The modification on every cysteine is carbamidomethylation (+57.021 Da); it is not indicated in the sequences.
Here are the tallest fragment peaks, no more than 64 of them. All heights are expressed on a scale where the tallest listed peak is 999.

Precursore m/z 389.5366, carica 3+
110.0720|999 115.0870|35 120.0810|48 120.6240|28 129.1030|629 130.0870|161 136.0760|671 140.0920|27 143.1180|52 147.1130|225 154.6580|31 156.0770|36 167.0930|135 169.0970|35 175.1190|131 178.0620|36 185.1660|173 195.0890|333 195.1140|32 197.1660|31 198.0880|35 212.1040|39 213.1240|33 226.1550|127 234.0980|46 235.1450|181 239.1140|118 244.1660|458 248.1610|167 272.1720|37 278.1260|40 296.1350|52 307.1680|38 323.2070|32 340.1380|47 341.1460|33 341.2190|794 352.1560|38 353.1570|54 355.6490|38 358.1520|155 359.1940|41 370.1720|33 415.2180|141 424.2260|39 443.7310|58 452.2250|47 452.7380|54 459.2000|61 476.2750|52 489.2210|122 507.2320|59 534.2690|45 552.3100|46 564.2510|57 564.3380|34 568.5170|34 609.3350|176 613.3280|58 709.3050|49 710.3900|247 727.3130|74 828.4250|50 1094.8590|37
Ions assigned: immonium H (110.07); y1-H2O (129.10); y1-NH3 (130.09); immonium Y (136.08); y1 (147.11); internal-GH-CO (167.09); internal-GH (195.09); internal-PP (195.11); internal-PN (212.10); y2-H2O (226.16); a2 (235.15); internal-HT (239.11); y2 (244.17); internal-GHT-H2O (278.13); internal-GHT (296.14); y3-H2O (323.21); y3 (341.22); internal-GHTG (353.16); internal-YGH (358.15); internal-TGPN (370.17); y8-H2O(2+) (415.22); y8(2+) (424.23); y9-H2O(2+) (443.73); y9(2+) (452.74); internal-YGHT (459.20); y10(2+) (534.27); y5 (552.31); y6 (609.34); y7 (710.39)
Interpretation: VYGHTGPNPPK (very strong, 99%)
Modified residues: none | Elemental formula: C53H79N15O15 | Monoisotopic mass: 1165.5880 Da | Mass error: -0.0 ppm | Matched intensity: 76% | Bond coverage: 9 of 10 | Protein match: Glutathione transferase (gst-1, Q7S5R3) | Residues: 12-22 | Neutral mass: 1165.588 Da

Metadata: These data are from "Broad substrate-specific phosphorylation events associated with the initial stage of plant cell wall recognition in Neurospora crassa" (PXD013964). In terms of species, the sample is from Neurospora crassa. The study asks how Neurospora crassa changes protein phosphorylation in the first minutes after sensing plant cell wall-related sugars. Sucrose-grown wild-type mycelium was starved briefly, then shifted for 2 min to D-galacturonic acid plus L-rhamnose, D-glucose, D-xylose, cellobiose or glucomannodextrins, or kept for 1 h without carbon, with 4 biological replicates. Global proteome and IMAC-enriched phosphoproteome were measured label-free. Sample conditions: strain: FGSC 2489; genotype: wild type; medium: Vogel's salts, pre-grown on 2% sucrose; treatment: cellobiose; dose: 0.5%; time: 2 minute. Protein digestion was performed with trypsin. Spectra from Q Exactive.